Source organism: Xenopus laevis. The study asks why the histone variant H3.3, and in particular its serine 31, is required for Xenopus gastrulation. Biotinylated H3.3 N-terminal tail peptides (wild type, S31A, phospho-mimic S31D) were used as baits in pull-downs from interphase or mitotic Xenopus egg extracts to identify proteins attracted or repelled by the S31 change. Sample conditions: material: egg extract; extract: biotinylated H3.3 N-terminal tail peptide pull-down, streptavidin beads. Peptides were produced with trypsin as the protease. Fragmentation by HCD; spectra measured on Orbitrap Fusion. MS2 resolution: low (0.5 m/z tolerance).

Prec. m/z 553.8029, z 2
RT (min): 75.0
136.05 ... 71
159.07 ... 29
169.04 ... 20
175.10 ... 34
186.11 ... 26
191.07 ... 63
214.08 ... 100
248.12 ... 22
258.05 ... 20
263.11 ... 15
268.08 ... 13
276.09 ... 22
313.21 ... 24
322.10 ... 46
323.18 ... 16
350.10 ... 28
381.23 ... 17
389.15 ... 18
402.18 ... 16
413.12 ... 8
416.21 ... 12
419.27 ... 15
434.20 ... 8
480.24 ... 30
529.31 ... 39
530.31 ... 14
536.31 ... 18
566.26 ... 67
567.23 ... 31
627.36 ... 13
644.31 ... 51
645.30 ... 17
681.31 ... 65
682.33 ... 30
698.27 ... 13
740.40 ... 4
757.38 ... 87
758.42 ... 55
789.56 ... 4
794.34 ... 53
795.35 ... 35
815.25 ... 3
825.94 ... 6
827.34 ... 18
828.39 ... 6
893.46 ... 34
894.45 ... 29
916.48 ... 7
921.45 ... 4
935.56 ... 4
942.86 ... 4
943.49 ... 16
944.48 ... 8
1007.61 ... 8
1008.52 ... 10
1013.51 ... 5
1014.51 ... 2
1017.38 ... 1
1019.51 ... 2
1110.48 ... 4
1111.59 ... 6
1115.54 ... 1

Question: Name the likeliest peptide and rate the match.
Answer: VNVIDFPFR - confident, 99%

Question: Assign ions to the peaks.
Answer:
214.08: b(2)
566.26: y(4)
681.31: y(5)
794.34: y(6)
322.10: y(2)
795.35: y(6) iso1
175.10: y(1)
893.46: y(7)
567.23: y(4) iso1
682.33: y(5) iso1
186.11: a(2)
313.21: b(3)
402.18: y(3)-NH3
419.27: y(3)
1007.61: y(8)